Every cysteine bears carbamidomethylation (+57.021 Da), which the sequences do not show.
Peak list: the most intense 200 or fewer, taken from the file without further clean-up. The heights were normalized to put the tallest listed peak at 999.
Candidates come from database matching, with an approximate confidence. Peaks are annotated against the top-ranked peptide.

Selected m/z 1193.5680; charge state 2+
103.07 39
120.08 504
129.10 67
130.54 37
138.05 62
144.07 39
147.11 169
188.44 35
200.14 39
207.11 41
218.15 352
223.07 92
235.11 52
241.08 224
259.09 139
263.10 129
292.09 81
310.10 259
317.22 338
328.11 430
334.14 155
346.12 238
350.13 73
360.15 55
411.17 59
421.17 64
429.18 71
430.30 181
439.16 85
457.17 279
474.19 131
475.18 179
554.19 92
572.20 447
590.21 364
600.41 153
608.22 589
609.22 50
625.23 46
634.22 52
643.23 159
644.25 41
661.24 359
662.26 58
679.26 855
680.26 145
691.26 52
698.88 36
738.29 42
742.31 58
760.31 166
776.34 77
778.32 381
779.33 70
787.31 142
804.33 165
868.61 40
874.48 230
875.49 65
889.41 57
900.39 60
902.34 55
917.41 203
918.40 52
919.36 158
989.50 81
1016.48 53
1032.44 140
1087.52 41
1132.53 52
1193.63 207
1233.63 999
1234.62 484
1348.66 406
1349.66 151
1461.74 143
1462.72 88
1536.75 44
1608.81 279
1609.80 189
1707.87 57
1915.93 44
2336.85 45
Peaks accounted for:
147.11  y1+
218.15  y2+
317.22  y3+
430.30  y4+
600.41  y6+
874.48  y8+
989.50  y9+
1233.63  y11+
1348.66  y12+
1461.74  y13+
1608.81  y14+
1707.87  y15+
259.09  b2+
346.12  b3+
608.22  b5+
679.26  b6+
778.32  b7+
129.10  y1-H2O+
241.08  b2-H2O+
328.11  b3-H2O+
475.18  b4-H2O+
590.21  b5-H2O+
661.24  b6-H2O+
760.31  b7-H2O+
144.07  a1+
207.11  int SF-CO
235.11  int SF
263.10  int FD
334.14  int FDA
350.13  int SFD
360.15  int DPF
421.17  int SFDA
634.22  int PFDNC
120.08  immonium F
609.22  b5+ isotope
680.26  b6+ isotope
779.33  b7+ isotope
1349.66  y12+ isotope
1609.80  y14+ isotope
Candidate: (ac)-ESSFDAVFLDPFDNCGLIVAK
Confidence: very likely
Formula: C108H160N24O35S
Mass error: +0.7 ppm
Matched intensity: 67%
Backbone bonds with an ion: 15 of 20
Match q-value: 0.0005
Protein's organism: Homo sapiens
Observed mass: 2385.121 Da

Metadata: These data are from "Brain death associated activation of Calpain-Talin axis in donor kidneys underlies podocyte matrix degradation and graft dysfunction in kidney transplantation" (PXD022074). The biological source of the sample is Homo sapiens. Sample details: run type: fraction series; material: kidney cortex biopsy, pooled; fraction: gel slice 12. Peptides were generated by digestion with trypsin. Acquisition was done on Q Exactive HF.